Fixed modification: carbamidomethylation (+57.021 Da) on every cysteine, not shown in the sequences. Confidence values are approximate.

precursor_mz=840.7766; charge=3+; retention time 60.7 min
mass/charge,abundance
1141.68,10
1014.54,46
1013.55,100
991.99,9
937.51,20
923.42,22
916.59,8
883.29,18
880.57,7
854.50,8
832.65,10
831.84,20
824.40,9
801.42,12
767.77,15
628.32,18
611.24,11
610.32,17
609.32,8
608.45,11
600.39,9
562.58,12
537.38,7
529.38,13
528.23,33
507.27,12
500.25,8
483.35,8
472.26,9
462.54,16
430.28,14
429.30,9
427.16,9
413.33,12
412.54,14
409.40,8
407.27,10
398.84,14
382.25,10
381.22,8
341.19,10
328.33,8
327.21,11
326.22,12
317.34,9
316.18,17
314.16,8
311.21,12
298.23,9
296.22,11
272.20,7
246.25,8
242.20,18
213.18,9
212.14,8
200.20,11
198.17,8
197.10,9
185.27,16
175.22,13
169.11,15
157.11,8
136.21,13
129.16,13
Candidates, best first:
#1 QAQATQPVVIQAGSQPDNSAVIAAR: 99%
PTMs: none
Calculated mass: 2519.3092 Da
Precursor mass error: -0.5 ppm
Matched intensity: 41%
Residues the ladder does not order: Q1-A2, Q3-T5, P7-V8, I10-S14, N18-S19, I22-A23
Fragment assignments: [(157.11, "y1-H2O"), (175.22, "y1"), (200.20, "b2"), (246.25, "y2"), (381.22, "b4-H2O"), (430.28, "y4"), (472.26, "a5"), (483.35, "b5-NH3"), (500.25, "b5"), (507.27, "y10++"), (529.38, "y5"), (600.39, "y6"), (610.32, "b6-H2O"), (628.32, "b6"), (801.42, "y8"), (824.40, "b8"), (916.59, "y9"), (923.42, "b9"), (1013.55, "y10"), (1014.54, "y10 isotope"), (1141.68, "y11")]

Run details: Sample details: organism: Salmonella enterica serovar Typhimurium; material: cells; medium: M9CA medium with glucose. Peptides were produced with trypsin as the protease. Which instrument? Orbitrap Fusion Lumos. MS2 resolution: low (0.5 m/z tolerance).